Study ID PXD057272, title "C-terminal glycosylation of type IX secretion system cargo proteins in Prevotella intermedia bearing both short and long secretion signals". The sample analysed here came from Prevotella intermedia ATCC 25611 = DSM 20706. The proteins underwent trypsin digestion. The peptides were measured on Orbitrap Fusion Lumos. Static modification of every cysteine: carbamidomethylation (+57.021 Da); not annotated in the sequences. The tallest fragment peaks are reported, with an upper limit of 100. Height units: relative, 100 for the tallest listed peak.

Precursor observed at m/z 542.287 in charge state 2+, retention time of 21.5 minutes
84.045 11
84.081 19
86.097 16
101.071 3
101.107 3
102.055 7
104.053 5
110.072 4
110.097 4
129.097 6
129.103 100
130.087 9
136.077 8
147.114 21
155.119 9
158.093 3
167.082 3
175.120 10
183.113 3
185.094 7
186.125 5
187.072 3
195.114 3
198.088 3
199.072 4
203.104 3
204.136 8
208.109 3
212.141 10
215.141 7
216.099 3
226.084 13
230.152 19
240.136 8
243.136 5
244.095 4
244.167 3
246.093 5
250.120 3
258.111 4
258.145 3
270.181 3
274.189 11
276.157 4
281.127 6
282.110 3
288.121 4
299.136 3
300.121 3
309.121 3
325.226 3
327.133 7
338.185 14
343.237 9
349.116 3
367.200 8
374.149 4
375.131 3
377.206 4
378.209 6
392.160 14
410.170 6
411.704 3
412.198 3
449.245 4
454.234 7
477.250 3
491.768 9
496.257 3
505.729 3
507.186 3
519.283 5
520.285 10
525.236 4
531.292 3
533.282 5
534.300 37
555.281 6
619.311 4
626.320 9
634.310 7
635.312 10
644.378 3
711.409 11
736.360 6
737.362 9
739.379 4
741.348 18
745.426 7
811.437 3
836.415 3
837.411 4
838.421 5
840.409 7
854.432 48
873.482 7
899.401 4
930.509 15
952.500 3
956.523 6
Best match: TKLDATSYGK
Estimated probability: 99%
Modifications: none
Elemental formula: C47H78N12O17
Bond coverage: 9 of 9
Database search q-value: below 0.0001
Measured neutral mass: 1082.559 Da
Peak labels: 84.081 -> immonium K-17, 86.097 -> immonium L/I, 101.107 -> immonium K, 129.103 -> y1-18, 130.087 -> y1-17, 136.077 -> immonium Y, 147.114 -> y1, 186.125 -> y2-18, 204.136 -> y2, 212.141 -> b2-18, 230.152 -> b2, 288.121 -> internal DAT, 325.226 -> b3-18, 343.237 -> b3, 367.200 -> y3, 454.234 -> y4, 491.768 -> y9^2, 533.282 -> parent-18^2, 555.281 -> y5, 626.320 -> y6, 741.348 -> y7, 836.415 -> y8-18, 837.411 -> y8-17, 854.432 -> y8